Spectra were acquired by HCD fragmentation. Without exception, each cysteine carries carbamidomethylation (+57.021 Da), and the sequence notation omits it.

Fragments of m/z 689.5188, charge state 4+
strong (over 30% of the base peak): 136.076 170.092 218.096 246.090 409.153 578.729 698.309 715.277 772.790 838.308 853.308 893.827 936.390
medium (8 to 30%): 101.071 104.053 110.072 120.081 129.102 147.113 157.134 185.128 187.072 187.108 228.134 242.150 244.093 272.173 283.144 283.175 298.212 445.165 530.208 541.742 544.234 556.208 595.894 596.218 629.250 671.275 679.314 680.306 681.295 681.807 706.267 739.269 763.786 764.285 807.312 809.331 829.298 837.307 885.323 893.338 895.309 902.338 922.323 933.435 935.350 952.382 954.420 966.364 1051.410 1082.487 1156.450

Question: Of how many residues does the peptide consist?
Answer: A total of 28 residues.

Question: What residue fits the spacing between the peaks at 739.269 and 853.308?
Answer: The distance between the peaks is 114.039, which fits the residue mass of asparagine (N), 114.043.

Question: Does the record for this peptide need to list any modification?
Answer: Yes. Modification entry: deamidation on N12.

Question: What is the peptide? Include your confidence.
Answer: {"NMYSGGENVQMN[+0.9840]GDTPHDGGHGGGGHGD": 0.99}

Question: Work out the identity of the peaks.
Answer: 101.071 (imm(Q)), 104.053 (imm(M)), 110.072 (imm(H)), 136.076 (imm(Y)), 187.072 (GE internal), 218.096 (a2), 228.134 (VQ internal), 244.093 (EN internal), 246.090 (b2), 409.153 (b3), 556.208 (y7), 578.729 (y13 2+), 629.250 (y14 2+), 706.267 (y16-H2O 2+), 715.277 (y16 2+), 739.269 (b7), 763.786 (y17-H2O 2+), 764.285 (y17-H2O 2+ 13C), 772.790 (y17 2+), 807.312 (y10), 829.298 (y18-H2O 2+), 838.308 (y18 2+), 853.308 (b8), 893.338 (y19-H2O 2+), 893.827 (y19-NH3 2+), 902.338 (y19 2+), 935.350 (b9-NH3), 952.382 (b9), 966.364 (b18-NH3 2+), 1156.450 (y13)

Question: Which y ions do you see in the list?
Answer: y7, y10, y13, y14, y16, y17, y18 and y19.

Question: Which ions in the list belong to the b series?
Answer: b2, b3, b7, b8 and b9.